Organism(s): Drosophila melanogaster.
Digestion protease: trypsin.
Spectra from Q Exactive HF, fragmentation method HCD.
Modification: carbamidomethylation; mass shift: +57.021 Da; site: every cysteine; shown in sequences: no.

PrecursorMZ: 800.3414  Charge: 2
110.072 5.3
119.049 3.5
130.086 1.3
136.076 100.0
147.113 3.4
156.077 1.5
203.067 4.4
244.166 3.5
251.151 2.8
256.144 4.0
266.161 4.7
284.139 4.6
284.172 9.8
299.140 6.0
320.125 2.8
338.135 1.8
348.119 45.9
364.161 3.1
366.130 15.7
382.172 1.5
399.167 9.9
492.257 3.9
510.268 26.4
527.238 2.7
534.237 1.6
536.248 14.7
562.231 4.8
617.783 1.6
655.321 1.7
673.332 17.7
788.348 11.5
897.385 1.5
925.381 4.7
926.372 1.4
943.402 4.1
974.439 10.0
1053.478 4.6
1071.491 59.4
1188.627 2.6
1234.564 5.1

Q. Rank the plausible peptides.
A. DSYYPWDYPEHK, 0.99

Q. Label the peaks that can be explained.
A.
* 110.072 = H immonium
* 130.086 = y1-NH3
* 136.076 = Y immonium
* 147.113 = y1
* 203.067 = b2
* 256.144 = int PW-CO
* 266.161 = y2-H2O
* 284.139 = int PW
* 284.172 = y2
* 338.135 = a3
* 348.119 = b3-H2O
* 364.161 = int PEH
* 366.130 = b3
* 399.167 = int PWD
* 492.257 = y4-H2O
* 510.268 = y4
* 527.238 = y8-H2O 2+
* 536.248 = y8 2+
* 562.231 = int YPWD
* 617.783 = y9 2+
* 655.321 = y5-H2O
* 673.332 = y5
* 974.439 = y7
* 1053.478 = y8-H2O
* 1071.491 = y8
* 1234.564 = y9

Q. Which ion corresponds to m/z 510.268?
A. At m/z 510.268: y4, corresponding to the last 4 residues (PEHK), charge 1+.

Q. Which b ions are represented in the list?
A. b2 and b3.

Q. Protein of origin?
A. RE31024p (CG3192-RB, C7LAB3), residues 107 to 118; the same sequence is also encoded elsewhere (other genes: 1).

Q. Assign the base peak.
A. m/z 136.076 is assigned as Y immonium, that is, the immonium ion of tyrosine.